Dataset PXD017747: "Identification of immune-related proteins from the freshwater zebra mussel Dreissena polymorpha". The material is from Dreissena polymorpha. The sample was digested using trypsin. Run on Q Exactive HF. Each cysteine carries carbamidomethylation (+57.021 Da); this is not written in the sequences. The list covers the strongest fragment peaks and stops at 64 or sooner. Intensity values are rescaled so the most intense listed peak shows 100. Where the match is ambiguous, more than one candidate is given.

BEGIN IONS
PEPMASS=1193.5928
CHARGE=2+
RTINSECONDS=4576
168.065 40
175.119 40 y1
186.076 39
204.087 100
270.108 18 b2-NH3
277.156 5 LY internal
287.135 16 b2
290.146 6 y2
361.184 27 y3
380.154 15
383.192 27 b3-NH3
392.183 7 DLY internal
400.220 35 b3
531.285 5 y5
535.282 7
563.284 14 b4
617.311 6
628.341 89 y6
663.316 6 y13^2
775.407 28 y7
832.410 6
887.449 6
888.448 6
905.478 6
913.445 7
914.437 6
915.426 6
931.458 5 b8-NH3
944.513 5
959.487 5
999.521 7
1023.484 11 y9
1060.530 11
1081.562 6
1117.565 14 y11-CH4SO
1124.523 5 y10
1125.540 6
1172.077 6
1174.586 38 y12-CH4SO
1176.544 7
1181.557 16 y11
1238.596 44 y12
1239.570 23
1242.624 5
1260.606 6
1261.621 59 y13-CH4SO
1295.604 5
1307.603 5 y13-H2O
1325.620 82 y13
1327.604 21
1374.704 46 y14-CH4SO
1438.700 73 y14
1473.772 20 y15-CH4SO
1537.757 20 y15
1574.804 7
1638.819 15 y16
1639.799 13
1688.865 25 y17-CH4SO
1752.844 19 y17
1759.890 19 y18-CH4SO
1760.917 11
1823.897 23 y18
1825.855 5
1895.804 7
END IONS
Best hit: K(carb)DLYANTVLSGGTTM(ox)FPGIADR - tentative, 60%; else (carb)-KDLYANTVLSGGTTM(ox)FPGIADR - speculative, 30%
The site of the modification is ambiguous.
Observed mass: 2385.171 Da